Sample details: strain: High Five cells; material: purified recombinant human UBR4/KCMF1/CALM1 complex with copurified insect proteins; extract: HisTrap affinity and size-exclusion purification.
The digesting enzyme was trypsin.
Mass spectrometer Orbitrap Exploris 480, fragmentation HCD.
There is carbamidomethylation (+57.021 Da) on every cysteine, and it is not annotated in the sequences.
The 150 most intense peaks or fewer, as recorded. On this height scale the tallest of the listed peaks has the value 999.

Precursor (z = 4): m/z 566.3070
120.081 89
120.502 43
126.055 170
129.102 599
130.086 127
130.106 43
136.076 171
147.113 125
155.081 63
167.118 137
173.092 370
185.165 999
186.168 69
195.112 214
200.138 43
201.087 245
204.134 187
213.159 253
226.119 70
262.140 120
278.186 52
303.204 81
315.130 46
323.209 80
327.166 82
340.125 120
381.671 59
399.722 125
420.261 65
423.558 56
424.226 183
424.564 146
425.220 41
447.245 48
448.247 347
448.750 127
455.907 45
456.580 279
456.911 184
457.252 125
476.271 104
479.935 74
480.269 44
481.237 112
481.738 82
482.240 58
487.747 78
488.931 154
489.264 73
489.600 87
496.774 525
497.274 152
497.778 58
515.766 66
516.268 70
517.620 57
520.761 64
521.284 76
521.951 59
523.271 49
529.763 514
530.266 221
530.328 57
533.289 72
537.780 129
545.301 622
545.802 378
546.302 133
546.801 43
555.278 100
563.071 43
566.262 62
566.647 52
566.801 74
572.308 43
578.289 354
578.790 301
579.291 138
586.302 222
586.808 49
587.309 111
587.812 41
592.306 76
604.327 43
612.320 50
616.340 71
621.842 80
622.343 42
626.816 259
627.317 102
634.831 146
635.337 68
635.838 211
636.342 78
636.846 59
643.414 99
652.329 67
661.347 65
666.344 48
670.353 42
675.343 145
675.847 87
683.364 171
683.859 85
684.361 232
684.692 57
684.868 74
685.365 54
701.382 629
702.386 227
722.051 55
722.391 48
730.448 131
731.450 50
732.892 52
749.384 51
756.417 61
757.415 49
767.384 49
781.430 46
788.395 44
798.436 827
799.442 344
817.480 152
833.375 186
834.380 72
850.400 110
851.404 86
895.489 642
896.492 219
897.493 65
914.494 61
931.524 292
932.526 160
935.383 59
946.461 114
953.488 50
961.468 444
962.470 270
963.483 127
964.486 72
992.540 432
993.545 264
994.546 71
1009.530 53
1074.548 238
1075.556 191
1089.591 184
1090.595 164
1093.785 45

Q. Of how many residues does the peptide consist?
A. It has 20 residues.

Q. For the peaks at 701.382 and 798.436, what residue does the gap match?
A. It works out to 97.054, which fits proline (P) (residue mass 97.053).

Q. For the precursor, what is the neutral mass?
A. Taking the proton mass 1.00728 off the m/z and then multiplying by 4 gives 2261.199 Da.

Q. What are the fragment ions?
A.
y1 147.11
y2 262.14
y4 476.27
y5 604.33
y6 701.38
y7 798.44
y7++ 399.72
y8 895.49
y8++ 448.25
y9 992.54
y9++ 496.77
y10 1089.59
y10++ 545.30
b2 213.16
b6 756.42
b8++ 487.75
b9++ 523.27
b11++ 635.84
b11+++ 424.23
b12++ 684.36
b12+++ 456.58
b13++ 732.89
b13+++ 488.93
b14+++ 521.28
y1-H2O 129.10
y1-NH3 130.09
a2 185.17
int(PP-CO) 167.12
int(PP) 195.11
int(AK) 200.14
int(PQ) 226.12
int(KPP) 323.21
int(PQT) 327.17
int(KPPP) 420.26
int(PQTLD) 555.28
int(PPQTLD) 652.33
immonium Y 136.08
y1-H2O isotope 130.11
a2 isotope 186.17
b11+++ isotope 424.56
y8++ isotope 448.75
b12+++ isotope 456.91
b13+++ isotope 489.26
b13+++ 2nd isotope 489.60
y9++ isotope 497.27
y9++ 2nd isotope 497.78
y10++ isotope 545.80
y10++ 2nd isotope 546.30
y10++ 3rd isotope 546.80
b11++ isotope 636.34
b11++ 2nd isotope 636.85
b12++ isotope 684.87
b12++ 2nd isotope 685.37
y6 isotope 702.39
b6 isotope 757.42
y7 isotope 799.44
y8 isotope 896.49
y8 2nd isotope 897.49
y9 isotope 993.55
y9 2nd isotope 994.55
y10 isotope 1090.60

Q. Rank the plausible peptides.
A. VLYSRHMSAKPPPPPQTLDK
Conf.: 99%

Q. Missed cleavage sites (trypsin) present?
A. 1 altogether: after R5.

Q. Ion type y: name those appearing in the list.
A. y1, y2, y4, y5, y6, y7, y8, y9 and y10.

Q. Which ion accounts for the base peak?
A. That's a2 at m/z 185.165, in other words the first 2 residues (VL), charge 1+, minus CO.